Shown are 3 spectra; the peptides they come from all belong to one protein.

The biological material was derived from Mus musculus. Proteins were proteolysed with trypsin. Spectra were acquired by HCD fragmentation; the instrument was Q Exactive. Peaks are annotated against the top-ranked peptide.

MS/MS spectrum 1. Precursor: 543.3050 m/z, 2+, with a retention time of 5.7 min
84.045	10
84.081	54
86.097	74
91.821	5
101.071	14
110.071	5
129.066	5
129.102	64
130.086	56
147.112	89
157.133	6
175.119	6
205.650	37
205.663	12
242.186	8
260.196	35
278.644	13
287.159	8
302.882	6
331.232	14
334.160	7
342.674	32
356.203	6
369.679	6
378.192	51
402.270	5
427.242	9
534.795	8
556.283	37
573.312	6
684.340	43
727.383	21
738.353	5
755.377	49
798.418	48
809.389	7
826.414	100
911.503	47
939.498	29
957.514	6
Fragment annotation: imm(E-H2O) 84.045, imm(K-NH3) 84.081, imm(L/I) 86.097, imm(Q) 101.071, y1-H2O 129.102, y1-NH3 130.086, y1 147.112, y2-H2O 242.186, y2 260.196, b5++ 278.644, y3 331.232, b6-NH3++ 334.160, b6++ 342.674, b3 356.203, b7-NH3++ 369.679, b7++ 378.192, y4 402.270, b4 427.242, p-NH3++ 534.795, b5 556.283, b6 684.340, a7 727.383, b7-NH3 738.353, b7 755.377, a8 798.418, b8-NH3 809.389, b8 826.414, a9 911.503, b9 939.498
Proposed peptide: RAQAEQAALK
ID confidence: confident, 99%

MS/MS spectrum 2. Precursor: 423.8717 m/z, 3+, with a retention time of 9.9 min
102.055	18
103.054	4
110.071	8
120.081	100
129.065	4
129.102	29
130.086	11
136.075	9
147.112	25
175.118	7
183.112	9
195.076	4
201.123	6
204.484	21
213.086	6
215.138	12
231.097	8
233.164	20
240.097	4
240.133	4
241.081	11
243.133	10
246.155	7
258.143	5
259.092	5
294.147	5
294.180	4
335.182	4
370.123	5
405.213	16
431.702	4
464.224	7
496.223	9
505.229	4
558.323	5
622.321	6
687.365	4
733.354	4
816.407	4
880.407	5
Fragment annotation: imm(E) 102.055, imm(F) 120.081, y1-H2O 129.102, y1-NH3 130.086, y1 147.112, internal LE-CO 215.138, internal EE-CO 231.097, a2 233.164, internal EK-H2O 240.133, internal EE-H2O 241.081, internal LE 243.133, internal EK 258.143, internal EE 259.092, y2 294.147, y3-NH3 405.213, y7-H2O++ 431.702, y8-H2O++ 496.223, y8++ 505.229, y5-CH4SO 558.323, y5 622.321, y6-CH4SO 687.365, y6-H2O 733.354, y7-CH4SO 816.407, y7 880.407
Proposed peptide: FLEEEAEKM(+15.99)K
ID confidence: confident, 99%

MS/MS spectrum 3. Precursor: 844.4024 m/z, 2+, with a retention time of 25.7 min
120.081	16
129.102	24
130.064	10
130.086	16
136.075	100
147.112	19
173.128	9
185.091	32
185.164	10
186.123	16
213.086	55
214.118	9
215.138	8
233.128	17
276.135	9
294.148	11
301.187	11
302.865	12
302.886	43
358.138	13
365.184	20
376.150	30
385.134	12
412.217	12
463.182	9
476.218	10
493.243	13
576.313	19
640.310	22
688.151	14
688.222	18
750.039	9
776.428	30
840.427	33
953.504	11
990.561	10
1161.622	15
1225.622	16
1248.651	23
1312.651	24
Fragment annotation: imm(F) 120.081, y1-H2O 129.102, y1-NH3 130.086, imm(Y) 136.075, y1 147.112, a2 185.091, b2 213.086, internal TI 215.138, y2-H2O 276.135, y2 294.148, y3-CH4SO 301.187, b3-H2O 358.138, y3 365.184, b3 376.150, b4 463.182, y4-NH3 476.218, y4 493.243, y5-CH4SO 576.313, y5 640.310, y7-CH4SO 776.428, y7 840.427, y8 953.504, y9-CH4SO 990.561, y11-CH4SO 1161.622, y11 1225.622, y12-CH4SO 1248.651, y12 1312.651
Proposed peptide: DPYSGNTISLFQAM(+15.99)K
ID confidence: confident, 99%

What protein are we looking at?
Plectin (Plec, Q9QXS1).